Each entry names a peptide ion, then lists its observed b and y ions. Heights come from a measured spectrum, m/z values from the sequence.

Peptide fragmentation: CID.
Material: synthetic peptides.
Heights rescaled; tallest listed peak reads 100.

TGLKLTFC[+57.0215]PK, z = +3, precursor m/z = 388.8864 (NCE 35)
147.113	1	y_1
159.076	14	b_2
244.166	7	y_2
257.173	2	b_5(2+)
272.160	2	b_3
276.136	13	y_4(2+)
307.697	15	b_6(2+)
326.660	10	y_5(2+)
381.231	2	b_7(2+)
383.202	63	y_6(2+)
400.255	3	b_4
404.196	16	y_3
447.249	16	y_7(2+)
461.247	2	b_8(2+)
503.791	62	y_8(2+)
513.340	6	b_5
532.302	100	y_9(2+)
551.265	39	y_4
614.387	7	b_6
652.312	11	y_5
761.456	1	b_7
765.396	8	y_6

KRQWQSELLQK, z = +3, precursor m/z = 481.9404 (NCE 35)
147.113	12	y_1
275.171	9	y_2
285.203	5	b_2
300.174	20	b_4(2+)
359.211	3	y_6(2+)
364.204	9	b_5(2+)
388.255	19	y_3
407.720	6	b_6(2+)
413.262	6	b_3
423.240	3	y_7(2+)
472.241	73	b_7(2+)
501.340	34	y_4
516.280	2	y_8(2+)
528.783	25	b_8(2+)
585.325	62	b_9(2+)
599.341	11	b_4
630.382	25	y_5
649.354	70	b_10(2+)
658.359	66	y_10(2+)
717.414	100	y_6
727.400	8	b_5
845.473	5	y_7
943.474	3	b_7
1056.558	3	b_8
1169.643	2	b_9

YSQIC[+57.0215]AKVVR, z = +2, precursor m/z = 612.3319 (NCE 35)
175.119	3	y_1
251.103	3	b_2
274.187	10	y_2
366.713	4	y_6(2+)
373.256	19	y_3
379.161	15	b_3
423.255	6	y_7(2+)
475.742	1	b_8(2+)
487.284	20	y_8(2+)
492.245	10	b_4
501.351	17	y_4
525.276	2	b_9(2+)
530.800	33	y_9(2+)
572.388	29	y_5
652.276	3	b_5
723.313	4	b_6
732.419	100	y_6
845.503	55	y_7
851.408	3	b_7
950.476	8	b_8
973.561	10	y_8
1049.545	12	b_9
1060.593	2	y_9

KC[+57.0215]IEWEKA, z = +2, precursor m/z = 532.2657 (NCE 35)
218.150	24	y_2
289.133	11	b_2
347.193	7	y_3
359.173	1	b_5(2+)
402.217	9	b_3
468.218	7	y_7(2+)
487.742	21	b_7(2+)
662.314	15	y_5
717.339	22	b_5
775.398	27	y_6
846.381	100	b_6
935.429	82	y_7
974.476	5	b_7